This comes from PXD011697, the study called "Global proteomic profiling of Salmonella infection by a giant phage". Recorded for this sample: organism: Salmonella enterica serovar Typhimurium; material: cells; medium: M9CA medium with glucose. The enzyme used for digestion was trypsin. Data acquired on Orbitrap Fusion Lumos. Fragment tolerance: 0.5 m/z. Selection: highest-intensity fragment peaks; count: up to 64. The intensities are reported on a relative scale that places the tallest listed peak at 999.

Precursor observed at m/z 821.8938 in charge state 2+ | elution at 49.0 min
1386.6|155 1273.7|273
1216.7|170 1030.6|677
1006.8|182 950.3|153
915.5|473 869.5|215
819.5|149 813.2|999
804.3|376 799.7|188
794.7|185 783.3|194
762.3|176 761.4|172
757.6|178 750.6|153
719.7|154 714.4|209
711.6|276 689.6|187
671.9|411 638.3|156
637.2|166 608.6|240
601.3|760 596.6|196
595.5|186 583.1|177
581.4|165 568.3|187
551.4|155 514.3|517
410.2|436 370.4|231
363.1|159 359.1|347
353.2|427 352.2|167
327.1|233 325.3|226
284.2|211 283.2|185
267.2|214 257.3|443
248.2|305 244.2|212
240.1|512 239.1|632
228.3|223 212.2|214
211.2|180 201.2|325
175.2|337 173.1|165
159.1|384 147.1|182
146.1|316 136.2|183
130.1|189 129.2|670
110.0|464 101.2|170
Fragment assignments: 248.2 (y2 +TK), 514.3 (y4 +HE), 601.3 (y5 +S), 714.4 (y6 +I), 915.5 (y8 +SN), 1030.6 (y9 +D), 1216.7 (y10 +W), 1273.7 (y11 +G), 1386.6 (y12 +L), 257.3 (b2 +QQ), 370.4 (b3 +L), 129.2 (y1-H2O), 239.1 (b2-H2O), 352.2 (b3-H2O), 353.2 (b3-NH3), 410.2 (b4-NH3), 595.5 (b5-H2O), 101.2 (a1), 813.2 (precursor-H2O^2+), 110.0 (imm(H)), 159.1 (imm(W))
Candidate sequences:
  QQLGWDSNISHETK (almost certain)
Chemical formula: C70H107N21O25
Theoretical neutral mass: 1641.7747 Da
Explained intensity: 48%
Bond coverage: 9 of 13
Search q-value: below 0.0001
Observed mass: 1641.773 Da